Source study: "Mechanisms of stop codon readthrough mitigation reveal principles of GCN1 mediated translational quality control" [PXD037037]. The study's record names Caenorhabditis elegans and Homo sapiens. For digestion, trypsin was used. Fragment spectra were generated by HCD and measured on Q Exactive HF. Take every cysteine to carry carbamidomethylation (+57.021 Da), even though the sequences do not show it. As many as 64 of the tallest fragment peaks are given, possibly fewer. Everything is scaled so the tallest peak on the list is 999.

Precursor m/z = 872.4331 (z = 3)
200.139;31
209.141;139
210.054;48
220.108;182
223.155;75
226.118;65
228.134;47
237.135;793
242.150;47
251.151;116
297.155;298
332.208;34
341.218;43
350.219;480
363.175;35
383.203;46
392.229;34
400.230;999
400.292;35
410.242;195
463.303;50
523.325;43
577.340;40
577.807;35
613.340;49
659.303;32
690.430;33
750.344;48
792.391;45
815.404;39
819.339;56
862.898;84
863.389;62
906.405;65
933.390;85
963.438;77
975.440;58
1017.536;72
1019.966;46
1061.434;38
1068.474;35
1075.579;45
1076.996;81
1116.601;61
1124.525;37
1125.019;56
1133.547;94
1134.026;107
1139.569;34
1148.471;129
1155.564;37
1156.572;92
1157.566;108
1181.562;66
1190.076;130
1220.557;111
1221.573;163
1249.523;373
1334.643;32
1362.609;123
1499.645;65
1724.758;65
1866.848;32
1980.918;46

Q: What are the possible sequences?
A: VHLLNLNSPQHITSQNCSGDPQR (99%)

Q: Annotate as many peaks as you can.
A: 400.23 [y3] | 237.14 [b2] | 350.22 [b3] | 1249.52 [y11] | 209.14 [a2] | 1190.08 [y21++] | 1148.47 [y10] | 1362.61 [y12] | 251.15 [HL internal] | 1133.55 [y20++] | 933.39 [y8] | 862.90 [y15++] | 1077.00 [y19++] | 963.44 [y17++] | 223.16 [HL-CO internal] | 1181.56 [y21-NH3++] | 226.12 [PQ internal] | 906.41 [y16++] | 1499.65 [y13] | 1724.76 [y15] | 1116.60 [b10] | 1125.02 [y20-NH3++] | 819.34 [y7] | 463.30 [b4] | 750.34 [y13++] | 228.13 [LN internal] | 1019.97 [y18++] | 383.20 [y3-NH3] | 341.22 [LLN internal] | 577.34 [b5] | 1061.43 [y9] | 1124.53 [y20-H2O++] | 363.18 [PQH internal] | 1068.47 [y19-NH3++] | 332.21 [b3-H2O] | 690.43 [b6] | 659.30 [y6] | 200.14 [LN-CO internal]

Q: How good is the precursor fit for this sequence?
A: The computed m/z is 872.4296; the error is therefore +4.0 ppm.

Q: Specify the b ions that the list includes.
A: b2, b3, b4, b5, b6 and b10.

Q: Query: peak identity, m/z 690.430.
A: m/z 690.430 represents b6, namely the first 6 residues (VHLLNL), charge 1+.